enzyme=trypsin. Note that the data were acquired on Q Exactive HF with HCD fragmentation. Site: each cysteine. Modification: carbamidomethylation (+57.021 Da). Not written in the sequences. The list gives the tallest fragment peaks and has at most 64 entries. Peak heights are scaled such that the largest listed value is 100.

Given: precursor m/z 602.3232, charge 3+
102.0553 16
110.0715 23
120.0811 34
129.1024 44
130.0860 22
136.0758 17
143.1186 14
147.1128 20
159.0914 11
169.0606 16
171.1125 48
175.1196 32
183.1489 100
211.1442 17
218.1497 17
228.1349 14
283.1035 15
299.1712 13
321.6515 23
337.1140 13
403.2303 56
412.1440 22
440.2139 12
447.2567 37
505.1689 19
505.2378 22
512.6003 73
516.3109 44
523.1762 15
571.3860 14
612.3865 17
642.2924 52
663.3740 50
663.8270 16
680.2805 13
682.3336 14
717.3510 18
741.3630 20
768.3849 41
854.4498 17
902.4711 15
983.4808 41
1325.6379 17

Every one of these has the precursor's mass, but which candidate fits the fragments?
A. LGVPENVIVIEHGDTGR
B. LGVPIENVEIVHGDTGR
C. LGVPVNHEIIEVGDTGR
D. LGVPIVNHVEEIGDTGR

It is B, LGVPIENVEIVHGDTGR.

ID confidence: 99%
Fragment annotation:
175.1196 → y1+
505.2378 → y5+
642.2924 → y6+
321.6515 → y6++
741.3630 → y7+
854.4498 → y8+
983.4808 → y9+
1325.6379 → y12+
768.3849 → y14++
512.6003 → y14+++
171.1125 → b2+
143.1186 → a2+
102.0553 → immonium E
110.0715 → immonium H